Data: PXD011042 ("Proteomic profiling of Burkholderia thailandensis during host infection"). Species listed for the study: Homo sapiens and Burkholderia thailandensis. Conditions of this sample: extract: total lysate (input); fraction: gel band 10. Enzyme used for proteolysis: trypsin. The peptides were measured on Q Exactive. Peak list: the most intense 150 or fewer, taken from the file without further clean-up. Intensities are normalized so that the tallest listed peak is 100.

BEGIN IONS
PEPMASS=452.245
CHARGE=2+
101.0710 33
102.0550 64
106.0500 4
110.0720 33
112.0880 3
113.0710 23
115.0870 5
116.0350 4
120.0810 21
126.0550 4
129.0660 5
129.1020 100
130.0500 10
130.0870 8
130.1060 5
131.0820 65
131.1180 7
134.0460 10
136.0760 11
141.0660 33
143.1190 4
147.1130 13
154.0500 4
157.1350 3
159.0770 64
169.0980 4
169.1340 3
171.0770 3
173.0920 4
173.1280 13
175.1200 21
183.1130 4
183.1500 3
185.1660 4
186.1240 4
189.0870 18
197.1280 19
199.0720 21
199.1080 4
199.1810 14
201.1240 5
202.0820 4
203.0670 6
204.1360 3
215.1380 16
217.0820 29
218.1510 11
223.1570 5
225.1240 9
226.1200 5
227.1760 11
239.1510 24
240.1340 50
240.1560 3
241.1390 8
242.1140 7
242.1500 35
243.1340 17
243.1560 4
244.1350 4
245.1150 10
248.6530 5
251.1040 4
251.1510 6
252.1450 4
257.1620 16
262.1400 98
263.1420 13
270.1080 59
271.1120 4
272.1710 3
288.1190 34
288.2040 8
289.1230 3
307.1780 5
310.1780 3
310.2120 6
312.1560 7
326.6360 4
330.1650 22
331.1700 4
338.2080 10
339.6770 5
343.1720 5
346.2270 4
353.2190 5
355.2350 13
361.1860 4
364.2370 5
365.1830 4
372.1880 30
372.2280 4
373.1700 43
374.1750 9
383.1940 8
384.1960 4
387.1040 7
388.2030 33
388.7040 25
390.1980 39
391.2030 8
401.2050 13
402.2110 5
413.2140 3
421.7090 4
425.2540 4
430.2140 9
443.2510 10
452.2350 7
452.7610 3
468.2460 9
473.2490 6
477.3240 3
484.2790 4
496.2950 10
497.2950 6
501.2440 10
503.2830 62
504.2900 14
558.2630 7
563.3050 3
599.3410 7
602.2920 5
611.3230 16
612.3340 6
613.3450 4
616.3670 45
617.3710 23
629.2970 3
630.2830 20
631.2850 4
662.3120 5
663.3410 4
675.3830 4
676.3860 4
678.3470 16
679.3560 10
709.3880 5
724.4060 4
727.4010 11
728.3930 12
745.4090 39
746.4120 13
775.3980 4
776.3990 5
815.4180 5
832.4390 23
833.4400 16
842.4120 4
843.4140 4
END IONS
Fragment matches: 101.0710 -> immonium Q, 102.0550 -> immonium E, 116.0350 -> y1-H2O, 131.0820 -> a2, 134.0460 -> y1, 141.0660 -> b2-H2O, 159.0770 -> b2, 189.0870 -> internal SE-CO, 199.0720 -> internal SE-H2O, 199.1810 -> internal LL-CO, 215.1380 -> internal EL-CO, 217.0820 -> internal SE, 225.1240 -> internal EL-H2O, 227.1760 -> internal LL, 242.1500 -> internal LQ, 243.1340 -> internal EL, 243.1560 -> internal LQ isotope, 244.1350 -> internal EL isotope, 245.1150 -> y2-NH3, 252.1450 -> y4++, 257.1620 -> internal QK, 262.1400 -> y2, 263.1420 -> y2 isotope, 270.1080 -> b3-H2O, 271.1120 -> b3-H2O isotope, 288.1190 -> b3, 289.1230 -> b3 isotope, 312.1560 -> internal SEL-H2O, 330.1650 -> internal SEL, 331.1700 -> internal SEL isotope, 355.2350 -> internal LLQ, 372.1880 -> y3-H2O, 373.1700 -> y3-NH3, 374.1750 -> y3-NH3 isotope, 383.1940 -> b4-H2O, 384.1960 -> b4-H2O isotope, 390.1980 -> y3, 391.2030 -> y3 isotope, 401.2050 -> b4, 402.2110 -> b4 isotope, 443.2510 -> internal SELL, 484.2790 -> internal ELLQ, 503.2830 -> y4, 504.2900 -> y4 isotope, 599.3410 -> y5-NH3, 616.3670 -> y5, 617.3710 -> y5 isotope, 727.4010 -> y6-H2O, 745.4090 -> y6, 746.4120 -> y6 isotope, 815.4180 -> y7-NH3, 832.4390 -> y7, 833.4400 -> y7 isotope
Proposed peptide: ASELLQKD
Conf.: firm, 99%
Modifications: none; Theoretical neutral mass: 902.4709 Da; Intensity explained: 58%; Bonds covered: 7 of 7; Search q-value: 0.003; Protein's organism: Burkholderia thailandensis; Cleavage: one end was not made by the enzyme; Residues the ladder does not order: none